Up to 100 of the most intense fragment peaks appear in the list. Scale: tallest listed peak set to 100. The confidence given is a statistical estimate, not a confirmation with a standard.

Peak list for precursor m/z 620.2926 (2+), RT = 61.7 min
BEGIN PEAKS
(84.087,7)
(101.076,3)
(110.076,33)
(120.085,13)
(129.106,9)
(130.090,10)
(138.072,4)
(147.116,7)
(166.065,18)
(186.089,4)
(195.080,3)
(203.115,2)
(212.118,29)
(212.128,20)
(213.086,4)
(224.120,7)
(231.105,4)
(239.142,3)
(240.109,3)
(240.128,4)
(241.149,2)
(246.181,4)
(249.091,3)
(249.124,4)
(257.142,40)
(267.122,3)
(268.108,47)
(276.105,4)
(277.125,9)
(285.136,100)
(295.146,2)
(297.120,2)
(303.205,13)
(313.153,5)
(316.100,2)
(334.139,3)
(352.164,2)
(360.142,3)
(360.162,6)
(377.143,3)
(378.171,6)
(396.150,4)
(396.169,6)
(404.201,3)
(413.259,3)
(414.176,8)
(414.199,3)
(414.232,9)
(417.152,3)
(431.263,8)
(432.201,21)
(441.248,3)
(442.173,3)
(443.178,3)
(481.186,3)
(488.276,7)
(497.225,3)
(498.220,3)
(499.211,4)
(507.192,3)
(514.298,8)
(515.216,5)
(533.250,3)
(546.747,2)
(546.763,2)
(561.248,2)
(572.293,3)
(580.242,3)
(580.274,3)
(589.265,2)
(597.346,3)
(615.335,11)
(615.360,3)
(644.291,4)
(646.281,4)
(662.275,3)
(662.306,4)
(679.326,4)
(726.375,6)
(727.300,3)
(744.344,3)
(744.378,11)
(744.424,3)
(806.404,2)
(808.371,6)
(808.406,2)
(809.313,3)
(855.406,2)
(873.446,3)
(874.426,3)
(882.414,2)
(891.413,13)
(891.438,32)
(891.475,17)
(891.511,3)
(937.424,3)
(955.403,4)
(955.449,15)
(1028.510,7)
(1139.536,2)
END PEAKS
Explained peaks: [(246.181, "y2 +VK"), (303.205, "y3 +G"), (431.263, "y4 +Q"), (955.449, "y8"), (546.763, "y9 2+ +H"), (285.136, "b2 +FH"), (432.201, "b3 +F"), (561.248, "b4 +E"), (662.306, "b5 +T"), (414.232, "y4-NH3"), (514.298, "y5-CH4SO"), (267.122, "b2-H2O"), (414.199, "b3-H2O"), (644.291, "b5-H2O"), (396.169, "b6-H2O 2+"), (257.142, "a2"), (404.201, "a3"), (533.250, "a4"), (414.176, "internal HFE")]
Peptide call: FHFETM(+15.99)QGVK - 99%
Theoretical neutral mass: 1238.5754 Da
Precursor mass error: -3.8 ppm
Bond coverage: 8 of 9
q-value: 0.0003
Organism: Helicobacter pylori
Observed mass: 1238.571 Da
Residues the ladder does not order: V9-K10

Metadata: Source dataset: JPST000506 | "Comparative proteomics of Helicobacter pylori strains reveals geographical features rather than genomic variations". The sample: organism: Helicobacter pylori. Digested with trypsin.